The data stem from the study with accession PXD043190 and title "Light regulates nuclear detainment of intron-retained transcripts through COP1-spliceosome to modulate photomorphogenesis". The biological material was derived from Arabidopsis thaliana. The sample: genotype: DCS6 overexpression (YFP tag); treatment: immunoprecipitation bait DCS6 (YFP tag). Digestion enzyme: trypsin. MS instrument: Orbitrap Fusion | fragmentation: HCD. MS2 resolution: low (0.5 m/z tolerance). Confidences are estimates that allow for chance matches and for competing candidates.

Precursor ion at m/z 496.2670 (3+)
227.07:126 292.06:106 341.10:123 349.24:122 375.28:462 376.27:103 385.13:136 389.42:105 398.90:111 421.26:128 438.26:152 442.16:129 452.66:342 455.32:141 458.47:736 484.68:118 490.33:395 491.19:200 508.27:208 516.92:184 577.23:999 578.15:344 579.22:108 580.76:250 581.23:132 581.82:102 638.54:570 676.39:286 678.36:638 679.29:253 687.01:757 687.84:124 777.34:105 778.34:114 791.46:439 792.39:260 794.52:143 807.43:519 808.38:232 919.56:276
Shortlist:
* NPDKLKDVSDSIR (prob. 99%)
Formula: C62H107N19O23
Theoretical neutral mass: 1485.7787 Da
Precursor error: +0.3 ppm
Share of listed intensity explained: 59%
Cleavages seen: 10 of 12
Residues the ladder does not order: S11-R13
What each peak is: 375.28 y3; 376.27 y3 isotope; 438.26 b4-NH3 or b12+++; 455.32 b4; 458.47 y12+++; 490.33 y4; 516.92 y9++; 577.23 y5; 578.15 y5 isotope; 580.76 y10++; 638.54 y11++; 676.39 y6; 687.01 y12++; 791.46 y7; 792.39 y7 isotope; 919.56 y8